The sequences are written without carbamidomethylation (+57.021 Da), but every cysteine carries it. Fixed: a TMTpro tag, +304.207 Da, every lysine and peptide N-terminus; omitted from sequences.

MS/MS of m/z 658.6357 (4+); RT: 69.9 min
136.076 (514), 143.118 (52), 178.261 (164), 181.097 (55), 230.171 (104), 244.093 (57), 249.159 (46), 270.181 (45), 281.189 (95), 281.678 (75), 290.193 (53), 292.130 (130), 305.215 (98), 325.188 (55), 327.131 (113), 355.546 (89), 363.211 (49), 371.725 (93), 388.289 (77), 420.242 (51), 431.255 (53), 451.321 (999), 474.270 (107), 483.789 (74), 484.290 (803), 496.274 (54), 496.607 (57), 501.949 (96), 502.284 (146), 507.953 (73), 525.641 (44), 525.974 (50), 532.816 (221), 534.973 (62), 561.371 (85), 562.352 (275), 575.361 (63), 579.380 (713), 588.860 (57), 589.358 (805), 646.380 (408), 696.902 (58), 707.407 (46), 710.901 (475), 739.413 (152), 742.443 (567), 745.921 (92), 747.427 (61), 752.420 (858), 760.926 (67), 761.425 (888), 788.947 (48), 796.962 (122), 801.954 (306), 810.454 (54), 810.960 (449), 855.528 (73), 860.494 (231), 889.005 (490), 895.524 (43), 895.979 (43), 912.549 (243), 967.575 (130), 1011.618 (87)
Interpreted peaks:
y1: 451.321
y2: 579.380
y2 2+: 290.193
y3: 742.443
y3 2+: 371.725
y4: 855.528
y5: 912.549
y6: 1011.618
b1: 420.242
b3: 967.575
b3 2+: 484.290
b4 2+: 532.816
b5 2+: 589.358
b6 2+: 646.380
b7 2+: 710.901
b8 2+: 761.425
b9 2+: 810.960
b10 2+: 860.494
b11 2+: 889.005
y2-H2O: 561.371
y2-NH3: 562.352
y2-NH3 2+: 281.678
y3-NH3 2+: 363.211
y5-NH3: 895.524
b8-H2O 2+: 752.420
b9-H2O 2+: 801.954
NE internal: 244.093
VGL internal: 270.181
YQ internal: 292.130
PLN internal: 325.188
Y immonium: 136.076
tag ion: 305.215
What it could be:
1) N[Deamidated]KDPLNETVVGLYQK: very strong
PTMs: deamidation on N1
Elemental formula: C100[13C]21H198N22[15N]6O35
Monoisotopic mass: 2630.5101 Da
Share of listed intensity explained: 81%
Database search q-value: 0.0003
Order not fixed by the main ion series: K2-D3

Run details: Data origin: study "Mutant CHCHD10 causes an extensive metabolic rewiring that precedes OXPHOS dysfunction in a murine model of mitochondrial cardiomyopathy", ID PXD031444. Biological source: Mus musculus. The enzyme used for digestion was trypsin. Setup: Orbitrap Fusion Lumos, HCD.